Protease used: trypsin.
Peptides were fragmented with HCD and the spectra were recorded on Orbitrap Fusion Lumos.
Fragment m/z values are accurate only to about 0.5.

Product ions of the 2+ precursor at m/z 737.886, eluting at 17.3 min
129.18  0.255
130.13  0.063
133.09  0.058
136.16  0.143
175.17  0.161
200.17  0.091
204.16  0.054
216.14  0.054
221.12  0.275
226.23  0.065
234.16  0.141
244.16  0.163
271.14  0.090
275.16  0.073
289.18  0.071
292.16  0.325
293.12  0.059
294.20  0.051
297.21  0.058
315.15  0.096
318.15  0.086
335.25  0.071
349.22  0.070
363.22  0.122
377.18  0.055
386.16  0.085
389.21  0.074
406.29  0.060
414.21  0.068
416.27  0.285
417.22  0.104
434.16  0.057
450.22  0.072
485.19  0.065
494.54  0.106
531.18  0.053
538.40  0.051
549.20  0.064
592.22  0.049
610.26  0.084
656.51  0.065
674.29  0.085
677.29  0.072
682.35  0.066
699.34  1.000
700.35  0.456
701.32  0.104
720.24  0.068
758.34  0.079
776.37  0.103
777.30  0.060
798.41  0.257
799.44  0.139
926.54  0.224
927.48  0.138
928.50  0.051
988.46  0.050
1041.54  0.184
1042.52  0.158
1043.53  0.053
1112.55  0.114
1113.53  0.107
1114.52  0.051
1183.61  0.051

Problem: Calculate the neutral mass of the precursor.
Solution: Neutral mass = 2 × (m/z − 1.00728) = 1473.757 Da.

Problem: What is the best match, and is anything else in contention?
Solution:
* YGAAADKVPADQLR	99%

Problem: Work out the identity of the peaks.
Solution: 699.34 is y6, 700.35 is y6 M+1, 292.16 is b3, 416.27 is y3, 221.12 is b2, 798.41 is y7, 926.54 is y8, 1041.54 is y9, 175.17 is y1, 799.44 is y7 M+1, 363.22 is b4, 1112.55 is y10, 417.22 is y3 M+1, 776.37 is b8, 271.14 is y2-NH3, 758.34 is b8-H2O, 677.29 is b7, 335.25 is a4, 682.35 is y6-NH3, 656.51 is y13^2+, 549.20 is b6, 406.29 is a5, 777.30 is b8 M+1, 434.16 is b5, 1183.61 is y11

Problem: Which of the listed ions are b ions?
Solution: b2, b3, b4, b5, b6, b7 and b8.